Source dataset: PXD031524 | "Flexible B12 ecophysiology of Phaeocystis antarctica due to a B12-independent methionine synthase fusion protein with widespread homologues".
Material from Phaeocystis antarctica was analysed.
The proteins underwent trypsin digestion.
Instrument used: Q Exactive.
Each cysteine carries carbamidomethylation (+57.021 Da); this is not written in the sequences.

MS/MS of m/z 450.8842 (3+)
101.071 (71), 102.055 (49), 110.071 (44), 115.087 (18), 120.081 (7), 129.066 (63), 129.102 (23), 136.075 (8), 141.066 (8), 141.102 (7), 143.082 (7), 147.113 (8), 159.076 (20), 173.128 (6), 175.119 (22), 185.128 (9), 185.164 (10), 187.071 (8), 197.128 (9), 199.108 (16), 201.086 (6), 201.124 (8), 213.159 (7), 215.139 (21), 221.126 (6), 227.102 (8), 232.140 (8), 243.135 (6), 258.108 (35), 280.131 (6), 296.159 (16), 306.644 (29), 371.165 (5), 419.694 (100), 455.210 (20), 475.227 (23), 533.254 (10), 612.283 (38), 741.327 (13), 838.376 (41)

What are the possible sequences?
GAELAAPEHNEGR
ID confidence: firm, 99%

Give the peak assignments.
175.119,y1+
232.140,y2+
475.227,y4+
612.283,y5+
306.644,y5++
741.327,y6+
371.165,y6++
838.376,y7+
419.694,y7++
455.210,y8++
129.066,b2+
258.108,b3+
101.071,a2+
115.087,internal-AA-CO
143.082,internal-AA
159.076,internal-EG-CO
185.128,internal-LA
187.071,internal-EG
199.108,internal-PE-CO
201.086,internal-AE
215.139,internal-EL-CO
227.102,internal-PE
243.135,internal-EL
102.055,imm E
110.071,imm H

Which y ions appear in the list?
y1, y2, y4, y5, y6, y7 and y8.

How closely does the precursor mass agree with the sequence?
Using the theoretical m/z of 450.8847, one obtains an error of -1.2 ppm.

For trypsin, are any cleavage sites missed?
None were missed.